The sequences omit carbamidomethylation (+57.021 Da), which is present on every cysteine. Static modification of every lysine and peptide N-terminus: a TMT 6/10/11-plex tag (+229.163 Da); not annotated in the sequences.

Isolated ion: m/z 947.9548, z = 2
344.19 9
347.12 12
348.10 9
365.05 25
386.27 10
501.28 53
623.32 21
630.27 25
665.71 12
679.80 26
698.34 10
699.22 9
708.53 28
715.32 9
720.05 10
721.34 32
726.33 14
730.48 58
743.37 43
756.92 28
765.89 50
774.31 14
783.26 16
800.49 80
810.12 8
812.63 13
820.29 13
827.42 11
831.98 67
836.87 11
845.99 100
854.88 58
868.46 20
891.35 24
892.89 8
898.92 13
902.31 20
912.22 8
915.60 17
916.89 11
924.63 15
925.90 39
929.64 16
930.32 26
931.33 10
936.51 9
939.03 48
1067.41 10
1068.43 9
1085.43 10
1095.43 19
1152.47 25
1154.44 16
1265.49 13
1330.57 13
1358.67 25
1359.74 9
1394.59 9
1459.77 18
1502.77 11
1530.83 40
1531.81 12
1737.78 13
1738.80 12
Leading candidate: RDELGPSTCLTACW (0.99)
Modifications: only the fixed ones
Monoisotopic mass: 1893.8916 Da
Precursor error: +1.8 ppm
Backbone bonds with an ion: 11 of 13
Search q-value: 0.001
Species: Homo sapiens
Neutral mass: 1893.895 Da
Matched peaks: 347.12 [y2-18]; 365.05 [y2]; 386.27 [b1]; 501.28 [b2]; 623.32 [b9(2+)]; 630.27 [b3]; 679.80 [b10(2+)]; 715.32 [a4]; 726.33 [b4-17]; 730.48 [b11(2+)]; 743.37 [b4]; 765.89 [b12(2+)]; 800.49 [b5]; 845.99 [b13(2+)]; 939.03 [prec-18(2+)]; 1085.43 [b8]; 1095.43 [y9]; 1152.47 [y10]; 1265.49 [y11]; 1358.67 [b10]; 1359.74 [b10 isotope]; 1394.59 [y12]; 1459.77 [b11]; 1502.77 [a12]; 1530.83 [b12]; 1531.81 [b12 isotope]

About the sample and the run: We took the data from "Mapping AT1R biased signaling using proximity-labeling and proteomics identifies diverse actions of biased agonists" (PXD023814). This sample is of Homo sapiens origin. enzyme=trypsin. Ion dissociation was performed by CID. Low-resolution MS/MS; allow 0.5 m/z on fragment masses.